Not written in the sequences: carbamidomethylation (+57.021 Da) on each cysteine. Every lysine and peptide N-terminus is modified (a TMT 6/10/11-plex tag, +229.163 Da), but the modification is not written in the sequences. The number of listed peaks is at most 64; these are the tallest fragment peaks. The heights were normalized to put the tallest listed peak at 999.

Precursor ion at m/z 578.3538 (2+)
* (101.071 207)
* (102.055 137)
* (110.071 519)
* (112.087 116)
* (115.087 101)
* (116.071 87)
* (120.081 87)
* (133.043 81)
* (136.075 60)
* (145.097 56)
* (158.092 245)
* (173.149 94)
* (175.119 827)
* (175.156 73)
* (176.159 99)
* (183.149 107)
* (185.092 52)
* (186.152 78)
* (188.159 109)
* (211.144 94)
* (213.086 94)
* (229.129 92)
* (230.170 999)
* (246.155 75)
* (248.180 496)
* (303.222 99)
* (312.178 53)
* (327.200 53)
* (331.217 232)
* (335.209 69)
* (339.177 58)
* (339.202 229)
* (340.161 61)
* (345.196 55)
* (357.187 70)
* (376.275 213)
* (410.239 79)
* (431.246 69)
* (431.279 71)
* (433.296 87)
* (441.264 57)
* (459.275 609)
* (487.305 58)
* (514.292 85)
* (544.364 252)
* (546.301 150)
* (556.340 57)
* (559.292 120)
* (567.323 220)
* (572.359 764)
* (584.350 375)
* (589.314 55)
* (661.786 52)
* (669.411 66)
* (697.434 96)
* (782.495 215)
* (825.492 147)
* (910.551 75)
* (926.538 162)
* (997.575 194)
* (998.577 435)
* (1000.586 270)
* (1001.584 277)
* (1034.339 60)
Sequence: TQIPLQAR [confident, 99%]
Mods: only the fixed ones
Chemical formula: C48[13C]4H91N14[15N]O14
Calculated monoisotopic mass: 1154.6974 Da
Mass error: -3.8 ppm
Share of listed intensity explained: 57%
Bond coverage: 7 of 7
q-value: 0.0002
Measured neutral mass: 1154.693 Da
Assignments: 101.071 Q immonium | 112.087 R-17 immonium | 158.092 y1-17 | 175.119 y1 | 183.149 internal IP-28 | 211.144 internal IP | 229.129 y2-17 | 230.170 tag ion | 246.155 y2 | 303.222 a1 | 331.217 b1 | 339.202 internal QIP | 357.187 y3-17 | 410.239 internal PLQA | 431.279 a2 | 441.264 b2-18 | 459.275 b2 | 544.364 a3 | 567.323 y5-17 | 572.359 b3 | 584.350 y5 | 669.411 b4 | 697.434 y6 | 782.495 b5 | 825.492 y7 | 910.551 b6

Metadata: Taxonomy: Mus musculus. Sample details: material: primary lung fibroblasts; tmt channels: control, hypoosmotic, hyperosmotic, low temperature, high temperature (duplicates) mixed in one run. Peptides were produced with trypsin as the protease. Which instrument and fragmentation? Q Exactive and HCD.